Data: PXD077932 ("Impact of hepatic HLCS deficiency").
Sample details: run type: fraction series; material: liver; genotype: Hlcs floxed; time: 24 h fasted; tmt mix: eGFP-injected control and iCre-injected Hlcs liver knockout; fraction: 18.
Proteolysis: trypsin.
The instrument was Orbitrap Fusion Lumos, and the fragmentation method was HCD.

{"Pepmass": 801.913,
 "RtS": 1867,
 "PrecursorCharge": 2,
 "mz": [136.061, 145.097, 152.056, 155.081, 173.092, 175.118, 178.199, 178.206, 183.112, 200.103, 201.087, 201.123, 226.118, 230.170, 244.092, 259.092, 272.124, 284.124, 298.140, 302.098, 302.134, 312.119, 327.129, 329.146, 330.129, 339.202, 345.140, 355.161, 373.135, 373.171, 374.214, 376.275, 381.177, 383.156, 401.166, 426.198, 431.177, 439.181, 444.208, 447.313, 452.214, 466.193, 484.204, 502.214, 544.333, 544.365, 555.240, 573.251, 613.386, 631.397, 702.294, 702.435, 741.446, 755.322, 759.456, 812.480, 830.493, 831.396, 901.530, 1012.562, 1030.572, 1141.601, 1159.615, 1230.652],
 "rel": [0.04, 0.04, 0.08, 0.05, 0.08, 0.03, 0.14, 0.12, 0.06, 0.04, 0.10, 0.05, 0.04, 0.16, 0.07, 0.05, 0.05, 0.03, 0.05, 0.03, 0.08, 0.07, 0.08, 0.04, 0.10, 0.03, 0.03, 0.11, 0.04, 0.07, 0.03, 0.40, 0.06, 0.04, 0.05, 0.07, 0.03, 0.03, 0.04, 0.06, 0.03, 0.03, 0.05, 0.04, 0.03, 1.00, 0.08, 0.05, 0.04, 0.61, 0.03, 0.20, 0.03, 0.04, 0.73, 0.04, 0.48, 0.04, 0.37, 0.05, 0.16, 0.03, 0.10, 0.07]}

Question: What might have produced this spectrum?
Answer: GDVTAEEAAGASPAK(tmt)
Certainty: 99%
Next best: none

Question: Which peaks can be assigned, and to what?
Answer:
376.275 → y1
447.313 → y2
544.365 → y3
631.397 → y4
702.435 → y5
759.456 → y6
830.493 → y7
901.530 → y8
1030.572 → y9
1159.615 → y10
1230.652 → y11
272.124 → b3
373.171 → b4
444.208 → b5
573.251 → b6
702.294 → b7
613.386 → y4-H2O
741.446 → y6-H2O
812.480 → y7-H2O
1012.562 → y9-H2O
1141.601 → y10-H2O
355.161 → b4-H2O
426.198 → b5-H2O
555.240 → b6-H2O
755.322 → b8-H2O
145.097 → internal TA-CO
155.081 → internal TA-H2O
173.092 → internal TA
183.112 → internal VT-H2O
200.103 → internal AAG
201.087 → internal AE
201.123 → internal VT
259.092 → internal EE
284.124 → internal TAE-H2O
302.134 → internal TAE
312.119 → internal AEE-H2O
329.146 → internal EAAG
330.129 → internal AEE
401.166 → internal AEEA
431.177 → internal TAEE
230.170 → intact tag

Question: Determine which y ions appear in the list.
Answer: y1, y2, y3, y4, y5, y6, y7, y8, y9, y10 and y11.